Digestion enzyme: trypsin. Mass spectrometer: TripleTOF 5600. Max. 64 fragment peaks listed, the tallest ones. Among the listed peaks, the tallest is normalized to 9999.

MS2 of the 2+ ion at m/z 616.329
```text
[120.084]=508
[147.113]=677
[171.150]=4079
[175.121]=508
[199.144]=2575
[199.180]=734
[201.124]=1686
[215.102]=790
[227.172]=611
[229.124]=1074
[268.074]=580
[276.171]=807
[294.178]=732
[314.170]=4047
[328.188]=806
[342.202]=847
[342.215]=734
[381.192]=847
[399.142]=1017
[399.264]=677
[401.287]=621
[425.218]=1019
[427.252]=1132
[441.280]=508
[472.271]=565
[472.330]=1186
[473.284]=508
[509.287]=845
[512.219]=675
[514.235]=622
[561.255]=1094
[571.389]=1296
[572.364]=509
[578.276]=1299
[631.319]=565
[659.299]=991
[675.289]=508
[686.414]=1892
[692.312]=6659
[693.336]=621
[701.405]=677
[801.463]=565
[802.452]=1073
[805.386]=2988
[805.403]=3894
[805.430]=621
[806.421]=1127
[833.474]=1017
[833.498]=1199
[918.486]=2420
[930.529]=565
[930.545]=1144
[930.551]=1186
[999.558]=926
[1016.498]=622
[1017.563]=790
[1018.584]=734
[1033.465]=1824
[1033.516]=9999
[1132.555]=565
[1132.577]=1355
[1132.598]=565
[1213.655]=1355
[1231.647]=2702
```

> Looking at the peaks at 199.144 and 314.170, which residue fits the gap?
The gap comes to 115.026. The residue that fits is aspartate (D), residue mass 115.027.

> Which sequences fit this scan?
VVDLINHM[+15.9949]FK - 90% or VVDLINH[+15.9949]MFK - 10%

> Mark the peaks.
147.113	y1
171.150	a2
199.144	b2
215.102	int VD
276.171	y2-H2O
294.178	y2
314.170	b3
328.188	int VDL
342.202	int DLI
399.142	int NHM[+15.9949]
427.252	b4
561.255	y4-NH3
578.276	y4
675.289	y5-NH3
692.312	y5
805.403	y6
918.486	y7
1016.498	y8-NH3
1033.516	y8
1132.577	y9
1231.647	precursor